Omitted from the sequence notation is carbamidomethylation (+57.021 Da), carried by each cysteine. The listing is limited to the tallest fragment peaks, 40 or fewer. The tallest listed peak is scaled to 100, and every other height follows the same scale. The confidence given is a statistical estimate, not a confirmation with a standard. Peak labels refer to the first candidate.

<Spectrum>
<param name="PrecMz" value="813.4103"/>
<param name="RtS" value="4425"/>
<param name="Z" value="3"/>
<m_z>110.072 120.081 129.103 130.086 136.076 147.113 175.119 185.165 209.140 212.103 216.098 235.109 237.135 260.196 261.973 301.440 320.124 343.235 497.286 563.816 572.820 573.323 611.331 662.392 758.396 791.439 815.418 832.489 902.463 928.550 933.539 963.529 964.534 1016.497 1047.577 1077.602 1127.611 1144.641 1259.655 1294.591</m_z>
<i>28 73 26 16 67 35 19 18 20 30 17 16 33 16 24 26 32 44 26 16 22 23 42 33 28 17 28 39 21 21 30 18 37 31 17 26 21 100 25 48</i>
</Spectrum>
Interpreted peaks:
y1: 147.113
y3: 343.235
y6: 662.392
y8: 832.489
y9: 933.539
y10: 1047.577
y11: 1144.641
y11++: 572.820
y12: 1259.655
b2: 237.135
b4: 497.286
b5: 611.331
b6: 758.396
b7: 815.418
b8: 902.463
b9: 1016.497
b11: 1294.591
y1-H2O: 129.103
y1-NH3: 130.086
y11-NH3: 1127.611
y11-H2O++: 563.816
a2: 209.140
internal PN: 212.103
internal NT: 216.098
imm. H: 110.072
imm. F: 120.081
imm. Y: 136.076
y11++ iso1: 573.323
Candidate: HVFLNFGSNYDPNTGIFTAPVK
How sure: firm
Alternative assignments: none
Modifications: none; Formula: C114H164N28O32; Error: +1.0 ppm; Explained intensity: 78%; Cleavages seen: 15 of 21; From protein: Complement C1q-like protein 3 (LOC103910098, A0A8M3B7U7); Location: 89-110; Protein's organism: Danio rerio; Residues whose order the peaks leave open: H1-V2, F3-L4, G15-I16, F17-A19, P20-V21

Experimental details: Taxonomy: Danio rerio. The sample: material: gastrointestinal tract. Enzyme: trypsin. Tandem mass spectra were obtained on Q Exactive HF by means of HCD fragmentation.